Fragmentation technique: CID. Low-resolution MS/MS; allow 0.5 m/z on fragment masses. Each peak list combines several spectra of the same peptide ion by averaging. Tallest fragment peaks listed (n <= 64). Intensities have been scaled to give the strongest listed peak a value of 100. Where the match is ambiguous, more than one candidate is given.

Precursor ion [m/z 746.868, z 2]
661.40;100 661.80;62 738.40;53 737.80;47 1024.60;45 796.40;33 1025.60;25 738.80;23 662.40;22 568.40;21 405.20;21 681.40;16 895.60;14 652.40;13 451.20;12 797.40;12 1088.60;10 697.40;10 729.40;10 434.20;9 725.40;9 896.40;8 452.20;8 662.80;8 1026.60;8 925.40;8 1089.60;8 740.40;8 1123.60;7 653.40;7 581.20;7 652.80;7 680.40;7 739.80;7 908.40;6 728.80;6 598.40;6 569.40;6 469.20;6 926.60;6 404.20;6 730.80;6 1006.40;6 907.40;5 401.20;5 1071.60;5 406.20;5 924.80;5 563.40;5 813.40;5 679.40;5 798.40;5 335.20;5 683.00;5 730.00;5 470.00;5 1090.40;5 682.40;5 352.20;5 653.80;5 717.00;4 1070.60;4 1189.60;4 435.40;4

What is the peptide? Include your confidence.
{"GNPTVEVDLYTER": "99%"}

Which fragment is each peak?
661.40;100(y11^2+) 661.80;62(unassigned) 738.40;53(unassigned) 737.80;47(prec-18^2+) 1024.60;45(y8) 796.40;33(y6) 1025.60;25(y8 isotope) 738.80;23(unassigned) 662.40;22(unassigned) 568.40;21(y4) 405.20;21(y3) 681.40;16(y5) 895.60;14(y7) 652.40;13(y11-18^2+) 451.20;12(b5-18) 797.40;12(y6 isotope) 1088.60;10(b10) 697.40;10(b7) 729.40;10(unassigned) 434.20;9(unassigned) 725.40;9(unassigned) 896.40;8(y7 isotope) 452.20;8(unassigned) 662.80;8(unassigned) 1026.60;8(unassigned) 925.40;8(b9) 1089.60;8(b10 isotope) 740.40;8(unassigned) 1123.60;7(y9) 653.40;7(unassigned) 581.20;7(unassigned) 652.80;7(unassigned) 680.40;7(b7-17) 739.80;7(unassigned) 908.40;6(b9-17) 728.80;6(unassigned) 598.40;6(b6) 569.40;6(y4 isotope) 469.20;6(b5) 926.60;6(b9 isotope) 404.20;6(unassigned) 730.80;6(unassigned) 1006.40;6(unassigned) 907.40;5(unassigned) 401.20;5(unassigned) 1071.60;5(b10-17) 406.20;5(y3 isotope) 924.80;5(unassigned) 563.40;5(unassigned) 813.40;5(unassigned) 679.40;5(b7-18) 798.40;5(unassigned) 335.20;5(unassigned) 683.00;5(unassigned) 730.00;5(unassigned) 470.00;5(unassigned) 1090.40;5(unassigned) 682.40;5(y5 isotope) 352.20;5(b4-18) 653.80;5(unassigned) 717.00;4(unassigned) 1070.60;4(b10-18) 1189.60;4(b11) 435.40;4(unassigned)

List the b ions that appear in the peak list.
b5, b6, b7, b9, b10 and b11.

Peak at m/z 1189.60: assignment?
You are looking at b11 at m/z 1189.60, which corresponds to the first 11 residues (GNPTVEVDLYT), charge 1+.

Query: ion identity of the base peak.
Ion: y11^2+. m/z: 661.40. Corresponds to the last 11 residues (PTVEVDLYTER), charge 2+.